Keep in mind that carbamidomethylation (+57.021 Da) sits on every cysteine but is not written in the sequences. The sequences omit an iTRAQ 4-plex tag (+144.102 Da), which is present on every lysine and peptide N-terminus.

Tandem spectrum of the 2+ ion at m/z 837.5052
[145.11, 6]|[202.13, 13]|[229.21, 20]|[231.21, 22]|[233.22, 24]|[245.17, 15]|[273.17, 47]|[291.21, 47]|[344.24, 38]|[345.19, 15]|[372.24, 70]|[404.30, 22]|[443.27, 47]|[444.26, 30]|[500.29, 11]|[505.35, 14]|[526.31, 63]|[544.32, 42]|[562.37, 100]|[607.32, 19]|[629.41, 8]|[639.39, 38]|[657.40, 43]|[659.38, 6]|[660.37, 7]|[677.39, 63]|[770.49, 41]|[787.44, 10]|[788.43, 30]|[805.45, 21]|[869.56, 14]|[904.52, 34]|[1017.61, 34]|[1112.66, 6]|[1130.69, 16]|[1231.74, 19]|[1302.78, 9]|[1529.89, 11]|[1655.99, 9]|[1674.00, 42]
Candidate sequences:
#1 GAVATLLVQN[+0.9840]GTLK - high, 99%
Molecular formula: C69[13C]6H132N18[15N]2O22
Error: -0.5 ppm
Bond coverage: 13 of 13
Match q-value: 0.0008
Organism: Neisseria gonorrhoeae
Precursor neutral mass: 1672.996 Da
Residues whose order the peaks leave open: none
Interpreted peaks: intact tag = 145.11, b1+ = 202.13, a2+ = 245.17, b2+ = 273.17, y1+ = 291.21, a3+ = 344.24, b3+ = 372.24, y2+ = 404.30, b4+ = 443.27, y3+ = 505.35, b5-H2O+ = 526.31, b5+ = 544.32, y4+ = 562.37, a6+ = 629.41, b6-H2O+ = 639.39, b6+ = 657.40, y5-H2O+ = 659.38, y5-NH3+ = 660.37, y5+ = 677.39, b7+ = 770.49, y6-H2O+ = 787.44, y6-NH3+ = 788.43, y6+ = 805.45, b8+ = 869.56, y7+ = 904.52, y8+ = 1017.61, y9+ = 1130.69, y10+ = 1231.74, y11+ = 1302.78, precursor+ = 1674.00

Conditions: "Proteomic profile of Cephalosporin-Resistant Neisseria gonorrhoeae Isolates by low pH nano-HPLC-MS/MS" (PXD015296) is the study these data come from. The sample was obtained from Neisseria gonorrhoeae. Sample conditions: material: cells; medium: GC agar; time: 20 h growth; extract: whole-cell lysate, tryptic peptides; itraq channels: reference strain ATCC 49226 (114) and three cephalosporin-resistant clinical isolates (115, 116, 117). Digestion of the proteins employed trypsin. Instrument | Q Exactive.